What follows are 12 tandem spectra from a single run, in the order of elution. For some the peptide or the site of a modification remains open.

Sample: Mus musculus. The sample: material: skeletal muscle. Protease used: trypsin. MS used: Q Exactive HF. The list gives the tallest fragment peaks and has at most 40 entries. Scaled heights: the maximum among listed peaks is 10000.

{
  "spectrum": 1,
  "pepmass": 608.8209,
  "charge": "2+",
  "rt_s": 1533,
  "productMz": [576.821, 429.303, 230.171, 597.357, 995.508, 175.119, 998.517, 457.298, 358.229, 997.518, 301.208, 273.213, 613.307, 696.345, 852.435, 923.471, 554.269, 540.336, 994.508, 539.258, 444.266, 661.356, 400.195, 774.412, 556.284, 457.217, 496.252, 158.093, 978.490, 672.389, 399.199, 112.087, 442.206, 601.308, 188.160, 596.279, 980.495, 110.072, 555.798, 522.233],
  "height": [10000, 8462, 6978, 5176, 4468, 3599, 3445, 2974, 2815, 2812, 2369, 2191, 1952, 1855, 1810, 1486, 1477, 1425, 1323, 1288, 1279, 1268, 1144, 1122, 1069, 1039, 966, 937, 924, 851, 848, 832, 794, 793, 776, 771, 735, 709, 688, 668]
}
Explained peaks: parent-CH4SO^2 (576.821), a(3) (429.303), intact tag (230.171), b(5)-CH4SO (597.357), y(1) (175.119), b(3) (457.298), b(2) (358.229), b(1) (301.208), a(1) (273.213), y(6) (613.307), y(7)-CH4SO (696.345), y(9)-CH4SO (852.435), b(4)-CH4SO (540.336), y(5)-NH3 (539.258), b(5) (661.356), y(5) (556.284), y(1)-NH3 (158.093), imm. R-NH3 (112.087), y(4)-NH3 (442.206), y(6)-NH3 (596.279)
Assignment: (+229.16)-AGVM(+15.99)GPP(+15.99)GNR
Reliability: 75%

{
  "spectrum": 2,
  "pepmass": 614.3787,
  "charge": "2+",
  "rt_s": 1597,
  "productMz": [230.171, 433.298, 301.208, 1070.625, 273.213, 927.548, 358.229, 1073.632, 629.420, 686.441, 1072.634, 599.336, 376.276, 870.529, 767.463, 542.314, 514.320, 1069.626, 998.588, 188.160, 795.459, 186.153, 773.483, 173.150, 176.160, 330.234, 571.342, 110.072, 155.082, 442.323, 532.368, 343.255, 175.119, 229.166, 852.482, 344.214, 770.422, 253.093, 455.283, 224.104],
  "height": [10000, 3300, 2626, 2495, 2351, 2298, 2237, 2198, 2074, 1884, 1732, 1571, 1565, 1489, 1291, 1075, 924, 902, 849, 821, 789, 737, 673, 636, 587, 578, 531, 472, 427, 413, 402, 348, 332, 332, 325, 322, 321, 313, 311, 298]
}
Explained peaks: intact tag (230.171), y(2) (433.298), b(1) (301.208), a(1) (273.213), y(8) (927.548), b(2) (358.229), y(4) (629.420), y(5) (686.441), b(5) (599.336), y(1) (376.276), y(7) (870.529), a(7) (767.463), b(4) (542.314), a(4) (514.320), b(7) (795.459), a(2) (330.234), a(5) (571.342), int(GP) (155.082), y(3) (532.368), b(8) (852.482), b(3) (455.283)
Assignment: (+229.16)-AGPSGPVGK(+229.16)
Reliability: 99%
Modifications: a TMT 6/10/11-plex tag on the N-terminus and a TMT 6/10/11-plex tag on K9
Formula: C49[13C]8H96N12[15N]2O15
Protein match: Collagen alpha-2(I) chain (Col1a2, Q01149)
Protein's organism: Mus musculus

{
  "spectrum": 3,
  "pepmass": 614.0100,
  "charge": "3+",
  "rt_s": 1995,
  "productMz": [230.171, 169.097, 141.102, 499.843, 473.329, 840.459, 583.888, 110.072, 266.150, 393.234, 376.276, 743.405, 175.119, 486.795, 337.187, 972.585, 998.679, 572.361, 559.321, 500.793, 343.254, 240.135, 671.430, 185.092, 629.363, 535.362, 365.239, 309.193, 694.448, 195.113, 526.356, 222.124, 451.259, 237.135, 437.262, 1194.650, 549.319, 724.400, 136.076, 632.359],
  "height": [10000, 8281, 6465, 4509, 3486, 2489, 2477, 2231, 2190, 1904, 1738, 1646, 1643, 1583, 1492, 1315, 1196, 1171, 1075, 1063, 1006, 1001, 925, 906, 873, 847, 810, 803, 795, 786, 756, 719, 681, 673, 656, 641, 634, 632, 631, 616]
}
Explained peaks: intact tag (230.171), y(8) (840.459), b(1) (393.234), y(7) (743.405), y(1) (175.119), y(5) (559.321), b(7)^2 (500.793), b(3)-NH3 (629.363), a(1) (365.239), b(6)^2 (451.259), y(12) (1194.650), b(8)^2 (549.319), y(14)^2 (724.400), imm. Y (136.076), b(10)-H2O^2 (632.359)
Assignment: (+229.16)-YPRPASVPPSPSLSR
Reliability: 90%
Modifications: a TMT 6/10/11-plex tag on the N-terminus
Formula: C80[13C]4H135N22[15N]O23
Protein match: Glycogen [starch] synthase, muscle (Gys1, Q9Z1E4)
Protein's organism: Mus musculus

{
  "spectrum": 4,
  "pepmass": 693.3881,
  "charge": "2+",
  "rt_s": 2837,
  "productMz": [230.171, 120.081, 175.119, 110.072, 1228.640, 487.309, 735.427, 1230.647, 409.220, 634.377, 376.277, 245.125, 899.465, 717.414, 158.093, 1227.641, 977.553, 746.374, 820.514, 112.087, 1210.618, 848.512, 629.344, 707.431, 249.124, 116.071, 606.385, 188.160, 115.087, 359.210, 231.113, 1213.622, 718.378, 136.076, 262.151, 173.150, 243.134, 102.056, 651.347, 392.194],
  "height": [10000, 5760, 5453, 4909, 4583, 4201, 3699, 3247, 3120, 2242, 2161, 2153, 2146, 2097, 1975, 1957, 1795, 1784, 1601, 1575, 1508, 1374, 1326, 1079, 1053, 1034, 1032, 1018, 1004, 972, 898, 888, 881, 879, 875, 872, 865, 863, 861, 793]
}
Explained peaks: intact tag (230.171), imm. F (120.081), y(1) (175.119), b(2) (487.309), b(4) (735.427), y(3) (409.220), b(3) (634.377), y(2)-NH3 (245.125), y(7) (899.465), b(4)-H2O (717.414), y(1)-NH3 (158.093), b(6) (977.553), a(5) (820.514), imm. R-NH3 (112.087), b(5) (848.512), a(4) (707.431), int(FT) (249.124), a(3) (606.385), b(4)-H2O^2 (359.210), int(FT-H2O) (231.113), y(2) (262.151), int(LE) (243.134), imm. E (102.056), y(5) (651.347), y(3)-NH3 (392.194)
Assignment: K(+229.16)EFTLEFSR
Reliability: 60%
Runners-up: (+229.16)-KEFTLEFSR (prob. 35%)

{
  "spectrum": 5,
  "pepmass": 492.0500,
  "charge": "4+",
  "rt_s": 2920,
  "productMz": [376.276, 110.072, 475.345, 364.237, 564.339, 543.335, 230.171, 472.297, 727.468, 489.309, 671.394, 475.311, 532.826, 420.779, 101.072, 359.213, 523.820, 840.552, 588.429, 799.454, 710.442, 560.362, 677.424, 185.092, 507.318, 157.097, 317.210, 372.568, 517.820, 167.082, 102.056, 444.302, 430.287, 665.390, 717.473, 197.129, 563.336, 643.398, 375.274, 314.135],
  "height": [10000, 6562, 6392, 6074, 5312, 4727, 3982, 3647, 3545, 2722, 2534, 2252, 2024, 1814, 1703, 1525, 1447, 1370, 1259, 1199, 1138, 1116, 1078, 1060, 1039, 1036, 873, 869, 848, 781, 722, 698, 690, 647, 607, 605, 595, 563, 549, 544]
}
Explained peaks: y(1) (376.276), b(3) (543.335), intact tag (230.171), b(1) (359.213), imm. E (102.056)
Assignment: (+229.16)-EALALLLTYSGPEK(+229.16) isolated at M+2
Reliability: 70%

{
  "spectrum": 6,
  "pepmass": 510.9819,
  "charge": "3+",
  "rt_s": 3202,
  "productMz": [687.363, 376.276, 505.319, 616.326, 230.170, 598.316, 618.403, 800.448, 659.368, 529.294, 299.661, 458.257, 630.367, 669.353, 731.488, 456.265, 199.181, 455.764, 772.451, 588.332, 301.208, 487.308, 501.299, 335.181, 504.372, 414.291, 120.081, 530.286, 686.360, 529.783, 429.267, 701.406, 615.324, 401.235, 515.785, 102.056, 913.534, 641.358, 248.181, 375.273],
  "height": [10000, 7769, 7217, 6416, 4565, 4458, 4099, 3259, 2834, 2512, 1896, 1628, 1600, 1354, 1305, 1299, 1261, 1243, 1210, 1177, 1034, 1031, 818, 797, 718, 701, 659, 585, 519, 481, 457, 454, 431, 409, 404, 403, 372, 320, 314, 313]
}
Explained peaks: b(7) (687.363), y(1) (376.276), y(2) (505.319), b(6) (616.326), intact tag (230.170), b(6)-H2O (598.316), y(3) (618.403), b(8) (800.448), a(7) (659.368), b(5) (529.294), b(4) (458.257), b(7)-H2O (669.353), y(4) (731.488), a(8) (772.451), a(6) (588.332), y(2)-H2O (487.308), a(5) (501.299), b(3) (401.235), imm. E (102.056), b(9) (913.534)
Assignment: (+229.16)-GGGGASALLIEK(+229.16)
Reliability: 99%
Modifications: a TMT 6/10/11-plex tag on the N-terminus and a TMT 6/10/11-plex tag on K12
Formula: C62[13C]8H121N15[15N]2O20
Protein match: Acetyl-CoA acetyltransferase, mitochondrial (Acat1, Q8QZT1)
Protein's organism: Mus musculus

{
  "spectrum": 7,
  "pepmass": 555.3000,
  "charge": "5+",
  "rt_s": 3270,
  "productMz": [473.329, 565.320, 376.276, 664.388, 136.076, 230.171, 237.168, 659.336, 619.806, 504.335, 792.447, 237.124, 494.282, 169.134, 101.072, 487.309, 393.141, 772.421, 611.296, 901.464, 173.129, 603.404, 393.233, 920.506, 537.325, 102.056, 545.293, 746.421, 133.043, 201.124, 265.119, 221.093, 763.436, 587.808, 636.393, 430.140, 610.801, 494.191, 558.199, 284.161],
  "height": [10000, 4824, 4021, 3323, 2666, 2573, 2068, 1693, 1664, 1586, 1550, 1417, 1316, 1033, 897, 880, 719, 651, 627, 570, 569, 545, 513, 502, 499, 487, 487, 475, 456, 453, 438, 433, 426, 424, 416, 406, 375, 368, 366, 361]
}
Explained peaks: y(2) (473.329), b(3) (565.320), y(1) (376.276), b(4) (664.388), imm. Y (136.076), intact tag (230.171), y(2)^2 (237.168), b(5) (792.447), int(TY-CO) (237.124), b(2) (494.282), imm. Q (101.072), int(YGGD) (393.141), int(VT-CO) (173.129), b(1) (393.233), b(6) (920.506), a(3) (537.325), int(VT) (201.124), int(TY) (265.119), int(YG) (221.093), a(4) (636.393)
Assignment: (+229.16)-YTAVQQGNM(+15.99)AVTVTYGGDPVPK(+229.16) isolated at M+2
Reliability: 85%
Modifications: a TMT 6/10/11-plex tag on the N-terminus, oxidation on M9 and a TMT 6/10/11-plex tag on K22
Formula: C117[13C]8H198N28[15N]2O38S
Protein match: Filamin-C (Flnc, Q8VHX6)
Protein's organism: Mus musculus

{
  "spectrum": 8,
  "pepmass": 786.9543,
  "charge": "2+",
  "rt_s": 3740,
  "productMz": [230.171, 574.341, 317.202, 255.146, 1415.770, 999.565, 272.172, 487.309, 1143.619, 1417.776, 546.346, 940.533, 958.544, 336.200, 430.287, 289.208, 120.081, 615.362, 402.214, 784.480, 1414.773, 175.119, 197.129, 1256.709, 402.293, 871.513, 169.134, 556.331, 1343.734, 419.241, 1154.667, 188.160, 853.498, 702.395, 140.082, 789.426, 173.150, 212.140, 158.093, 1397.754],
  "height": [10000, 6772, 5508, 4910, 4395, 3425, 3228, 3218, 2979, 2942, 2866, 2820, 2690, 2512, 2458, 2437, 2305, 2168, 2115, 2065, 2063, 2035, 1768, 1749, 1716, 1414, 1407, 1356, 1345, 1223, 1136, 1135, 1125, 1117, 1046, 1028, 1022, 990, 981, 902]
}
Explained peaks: intact tag (230.171), b(4) (574.341), b(1) (317.202), y(2)-NH3 (255.146), y(9) (999.565), y(2) (272.172), b(3) (487.309), y(11) (1143.619), a(4) (546.346), b(8)-H2O (940.533), b(8) (958.544), b(2) (430.287), a(1) (289.208), imm. F (120.081), y(5) (615.362), y(3)-NH3 (402.214), b(6) (784.480), y(1) (175.119), int(PV) (197.129), y(12) (1256.709), a(2) (402.293), b(7) (871.513), int(PV-CO) (169.134), b(4)-H2O (556.331), y(3) (419.241), b(10) (1154.667), b(7)-H2O (853.498), y(6) (702.395), y(7) (789.426), y(1)-NH3 (158.093)
Assignment: (+229.16)-SLGSPLSSPVFPR
Reliability: 99%
Modifications: a TMT 6/10/11-plex tag on the N-terminus
Formula: C69[13C]4H118N17[15N]O20
Protein match: Desmin (Des, P31001)
Protein's organism: Mus musculus

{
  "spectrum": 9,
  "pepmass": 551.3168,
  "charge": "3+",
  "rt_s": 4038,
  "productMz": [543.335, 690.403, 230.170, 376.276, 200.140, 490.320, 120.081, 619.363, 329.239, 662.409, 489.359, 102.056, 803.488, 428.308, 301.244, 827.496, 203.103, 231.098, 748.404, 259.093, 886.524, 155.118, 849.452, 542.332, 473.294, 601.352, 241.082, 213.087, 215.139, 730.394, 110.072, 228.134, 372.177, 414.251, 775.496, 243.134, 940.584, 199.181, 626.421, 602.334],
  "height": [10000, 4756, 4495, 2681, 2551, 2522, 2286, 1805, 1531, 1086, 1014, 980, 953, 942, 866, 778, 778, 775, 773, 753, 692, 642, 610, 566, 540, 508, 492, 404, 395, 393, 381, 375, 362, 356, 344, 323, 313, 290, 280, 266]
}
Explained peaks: b(3) (543.335), b(4) (690.403), intact tag (230.170), y(1) (376.276), y(2) (490.320), imm. F (120.081), y(3) (619.363), b(1) (329.239), a(4) (662.409), imm. E (102.056), b(5) (803.488), b(2) (428.308), a(1) (301.244), int(TE-CO) (203.103), int(TE) (231.098), y(4) (748.404), int(EE) (259.093), b(6)-H2O (886.524), y(5) (849.452), y(2)-NH3 (473.294), y(3)-H2O (601.352), int(EE-H2O) (241.082), int(TE-H2O) (213.087), int(LT) (215.139), y(4)-H2O (730.394), a(5) (775.496), y(3)-NH3 (602.334)
Assignment: (+229.16)-VVDFLTEENK(+229.16)
Reliability: 99%
Modifications: a TMT 6/10/11-plex tag on the N-terminus and a TMT 6/10/11-plex tag on K10
Formula: C69[13C]8H124N14[15N]2O23
Protein match: Titin (Ttn, A2ASS6)
Protein's organism: Mus musculus

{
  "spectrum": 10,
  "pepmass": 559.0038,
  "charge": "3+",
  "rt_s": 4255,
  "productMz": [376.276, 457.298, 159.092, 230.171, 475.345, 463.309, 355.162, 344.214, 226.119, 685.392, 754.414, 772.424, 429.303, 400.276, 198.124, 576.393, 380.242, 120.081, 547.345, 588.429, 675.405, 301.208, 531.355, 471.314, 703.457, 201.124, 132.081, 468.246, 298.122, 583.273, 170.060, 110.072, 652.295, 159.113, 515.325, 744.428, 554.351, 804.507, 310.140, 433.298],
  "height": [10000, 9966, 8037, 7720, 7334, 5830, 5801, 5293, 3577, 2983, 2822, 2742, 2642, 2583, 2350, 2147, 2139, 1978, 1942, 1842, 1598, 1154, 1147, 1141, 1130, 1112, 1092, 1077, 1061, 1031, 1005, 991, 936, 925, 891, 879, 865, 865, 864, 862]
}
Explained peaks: y(1) (376.276), b(2) (457.298), intact tag (230.171), y(2) (475.345), b(1) (344.214), b(4) (685.392), b(5)-H2O (754.414), b(5) (772.424), a(2) (429.303), y(3) (588.429), y(4) (703.457), int(VT) (201.124), a(5) (744.428), b(3) (554.351), y(5) (804.507)
Assignment: (+229.16)-NLPMSVTDIVK(+229.16)
Reliability: 99%
Modifications: a TMT 6/10/11-plex tag on the N-terminus and a TMT 6/10/11-plex tag on K11
Formula: C69[13C]8H133N15[15N]2O21S
Protein match: DnaJ homolog subfamily B member 4 (Dnajb4, Q9D832)
Protein's organism: Mus musculus

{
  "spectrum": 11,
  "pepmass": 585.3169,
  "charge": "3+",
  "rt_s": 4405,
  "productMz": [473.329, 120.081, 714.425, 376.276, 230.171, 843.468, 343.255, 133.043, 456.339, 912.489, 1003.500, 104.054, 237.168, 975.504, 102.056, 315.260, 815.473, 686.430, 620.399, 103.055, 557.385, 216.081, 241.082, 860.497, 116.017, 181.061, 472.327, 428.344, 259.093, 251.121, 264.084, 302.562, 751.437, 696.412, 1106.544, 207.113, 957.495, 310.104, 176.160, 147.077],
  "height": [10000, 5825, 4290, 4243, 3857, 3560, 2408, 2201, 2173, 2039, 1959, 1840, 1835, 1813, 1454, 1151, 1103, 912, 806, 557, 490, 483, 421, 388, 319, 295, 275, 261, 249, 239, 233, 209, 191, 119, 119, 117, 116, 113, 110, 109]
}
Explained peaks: y(2) (473.329), imm. F (120.081), b(4) (714.425), y(1) (376.276), intact tag (230.171), b(5) (843.468), b(1) (343.255), imm. C(cam) (133.043), b(2) (456.339), b(6) (1003.500), imm. M (104.054), y(2)^2 (237.168), a(6) (975.504), imm. E (102.056), a(1) (315.260), a(5) (815.473), a(4) (686.430), y(3) (620.399), a(3) (557.385), int(EE-H2O) (241.082), a(2) (428.344), int(EE) (259.093), y(4) (751.437), b(4)-H2O (696.412)
Assignment: (+229.16)-ILEEEC(+57.02)MFPK(+229.16)
Reliability: 99%
Modifications: a TMT 6/10/11-plex tag on the N-terminus, carbamidomethylation on C6 and a TMT 6/10/11-plex tag on K10
Formula: C73[13C]8H130N14[15N]2O22S2

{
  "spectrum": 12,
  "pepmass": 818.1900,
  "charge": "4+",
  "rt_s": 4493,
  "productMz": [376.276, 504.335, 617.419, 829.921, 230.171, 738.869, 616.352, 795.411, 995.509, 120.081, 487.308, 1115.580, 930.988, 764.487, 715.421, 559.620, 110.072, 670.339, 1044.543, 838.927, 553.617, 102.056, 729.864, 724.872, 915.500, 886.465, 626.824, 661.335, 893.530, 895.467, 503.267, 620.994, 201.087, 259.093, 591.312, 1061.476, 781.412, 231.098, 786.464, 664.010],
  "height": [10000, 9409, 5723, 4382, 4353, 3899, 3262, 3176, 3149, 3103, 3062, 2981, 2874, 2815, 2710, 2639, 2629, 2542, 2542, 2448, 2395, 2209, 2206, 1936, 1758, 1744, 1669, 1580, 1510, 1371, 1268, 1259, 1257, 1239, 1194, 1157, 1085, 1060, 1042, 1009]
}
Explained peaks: y(1) (376.276), y(2) (504.335), y(3) (617.419), b(14)-H2O^2 (829.921), intact tag (230.171), b(12)^2 (738.869), b(4) (616.352), b(13)^2 (795.411), b(17)^2 (995.509), imm. F (120.081), y(2)-NH3 (487.308), b(9) (1115.580), b(16)^2 (930.988), y(4) (764.487), b(5) (715.421), b(14)^3 (559.620), imm. H (110.072), b(11)^2 (670.339), b(8) (1044.543), b(14)^2 (838.927), imm. E (102.056), b(12)-H2O^2 (729.864), b(7) (915.500), b(15)-H2O^2 (886.465), b(10)^2 (626.824), b(11)-H2O^2 (661.335), y(5) (893.530), b(15)^2 (895.467), b(3) (503.267), b(16)^3 (620.994), int(AE) (201.087), int(EE) (259.093), int(TE) (231.098), b(6) (786.464), b(17)^3 (664.010)
Assignment: (+229.16)-GESLVAEEAHSHLSLAEVGTEEFLQK(+229.16) isolated at M+1
Reliability: 99%
Modifications: a TMT 6/10/11-plex tag on the N-terminus and a TMT 6/10/11-plex tag on K26
Formula: C138[13C]8H232N34[15N]2O48
Protein match: Obscurin (Obscn, A2AAJ9)
Protein's organism: Mus musculus